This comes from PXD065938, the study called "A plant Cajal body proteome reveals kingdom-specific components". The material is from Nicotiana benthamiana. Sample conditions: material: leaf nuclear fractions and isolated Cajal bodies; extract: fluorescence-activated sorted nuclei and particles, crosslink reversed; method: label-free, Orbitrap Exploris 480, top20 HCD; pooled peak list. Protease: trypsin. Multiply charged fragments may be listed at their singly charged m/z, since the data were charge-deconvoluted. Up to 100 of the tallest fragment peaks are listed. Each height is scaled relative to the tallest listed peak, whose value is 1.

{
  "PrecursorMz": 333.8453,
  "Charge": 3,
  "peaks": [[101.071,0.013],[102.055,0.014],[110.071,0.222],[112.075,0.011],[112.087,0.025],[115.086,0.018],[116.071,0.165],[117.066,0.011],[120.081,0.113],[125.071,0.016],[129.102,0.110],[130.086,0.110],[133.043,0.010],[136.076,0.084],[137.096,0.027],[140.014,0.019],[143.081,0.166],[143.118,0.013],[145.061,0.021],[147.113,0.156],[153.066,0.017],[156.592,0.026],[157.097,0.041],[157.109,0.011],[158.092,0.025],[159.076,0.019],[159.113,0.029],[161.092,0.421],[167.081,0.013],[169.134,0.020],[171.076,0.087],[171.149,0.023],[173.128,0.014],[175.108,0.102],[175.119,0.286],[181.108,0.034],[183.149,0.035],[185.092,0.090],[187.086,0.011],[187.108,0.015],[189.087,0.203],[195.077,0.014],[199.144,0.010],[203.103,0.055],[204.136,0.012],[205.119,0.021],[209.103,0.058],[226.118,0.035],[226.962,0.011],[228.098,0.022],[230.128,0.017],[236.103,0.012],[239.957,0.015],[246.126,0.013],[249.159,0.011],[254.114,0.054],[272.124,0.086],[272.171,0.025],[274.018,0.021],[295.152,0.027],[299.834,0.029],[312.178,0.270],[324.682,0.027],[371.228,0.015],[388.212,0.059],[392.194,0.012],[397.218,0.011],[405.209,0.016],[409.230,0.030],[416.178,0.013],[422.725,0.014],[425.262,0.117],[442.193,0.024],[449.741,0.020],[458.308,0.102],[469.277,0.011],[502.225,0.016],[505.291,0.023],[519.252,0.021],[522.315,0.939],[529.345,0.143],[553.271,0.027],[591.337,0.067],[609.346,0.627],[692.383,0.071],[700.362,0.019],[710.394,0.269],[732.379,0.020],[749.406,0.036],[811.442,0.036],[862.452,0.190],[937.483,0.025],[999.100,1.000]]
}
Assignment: TSTTSPIHR
Estimated confidence: 99%
Modified residues: none | Calculated monoisotopic mass: 998.5145 Da | Precursor error: -0.4 ppm | Peptide ends: one end was not made by the enzyme | Residues whose order the peaks leave open: none
Matched peaks: 522.315: y4, 609.346: y5, 161.092: a2, 175.119: y1, 312.178: y2, 710.394: y6, 110.071: H immonium, 189.087: b2, 425.262: y3, 175.108: internal-TT-28, 185.092: internal-SP, 171.076: b2-18, 272.124: b3-18, 692.383: y6-18, 591.337: y5-18, 203.103: internal-TT, 157.097: internal-SP-28, 811.442: y7, 295.152: y2-17, 156.592: y2(2+), 158.092: y1-17, 112.087: R-17 immonium, 505.291: y4-17, 449.741: y8(2+), 167.081: internal-SP-18, 397.218: y7-18(2+), 157.109: y1-18